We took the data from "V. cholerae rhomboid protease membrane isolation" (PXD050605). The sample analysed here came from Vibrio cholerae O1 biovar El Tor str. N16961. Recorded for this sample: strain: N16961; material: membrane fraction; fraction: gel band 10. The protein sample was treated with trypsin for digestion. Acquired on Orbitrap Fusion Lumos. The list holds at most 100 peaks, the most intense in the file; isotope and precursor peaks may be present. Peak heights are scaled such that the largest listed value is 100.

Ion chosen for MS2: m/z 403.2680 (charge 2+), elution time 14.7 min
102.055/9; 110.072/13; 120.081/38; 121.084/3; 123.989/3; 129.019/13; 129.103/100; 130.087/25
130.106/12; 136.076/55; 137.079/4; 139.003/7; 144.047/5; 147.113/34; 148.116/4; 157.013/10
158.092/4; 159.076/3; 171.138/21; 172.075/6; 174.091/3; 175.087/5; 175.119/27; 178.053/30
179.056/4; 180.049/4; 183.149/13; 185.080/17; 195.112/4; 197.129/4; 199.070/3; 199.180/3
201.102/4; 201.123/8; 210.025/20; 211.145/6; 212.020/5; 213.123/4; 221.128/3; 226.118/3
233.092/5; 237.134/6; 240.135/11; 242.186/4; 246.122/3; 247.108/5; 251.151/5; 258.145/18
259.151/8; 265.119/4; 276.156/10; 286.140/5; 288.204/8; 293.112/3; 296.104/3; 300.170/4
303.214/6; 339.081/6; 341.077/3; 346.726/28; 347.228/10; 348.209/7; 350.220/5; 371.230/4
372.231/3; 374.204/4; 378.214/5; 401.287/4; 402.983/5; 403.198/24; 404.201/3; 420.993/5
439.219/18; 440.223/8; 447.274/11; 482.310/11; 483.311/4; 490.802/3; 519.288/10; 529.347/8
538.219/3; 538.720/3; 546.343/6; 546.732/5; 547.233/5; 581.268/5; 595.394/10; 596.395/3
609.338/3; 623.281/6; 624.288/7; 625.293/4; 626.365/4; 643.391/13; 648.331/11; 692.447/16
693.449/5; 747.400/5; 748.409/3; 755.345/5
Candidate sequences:
1. LPIHVVK, probability 95%
Mass error: -0.9 ppm; Bonds covered: 4 of 6; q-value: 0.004
Assignments: [(129.103, "y1-H2O"), (147.113, "y1"), (346.726, "y6^2+"), (130.087, "y1-NH3"), (692.447, "y6"), (110.072, "imm. H"), (183.149, "a2"), (130.106, "y1-H2O 13C"), (482.310, "y4"), (347.228, "y6^2+ 13C"), (595.394, "y5"), (211.145, "b2"), (693.449, "y6 13C"), (148.116, "y1 13C"), (483.311, "y4 13C"), (596.395, "y5 13C")]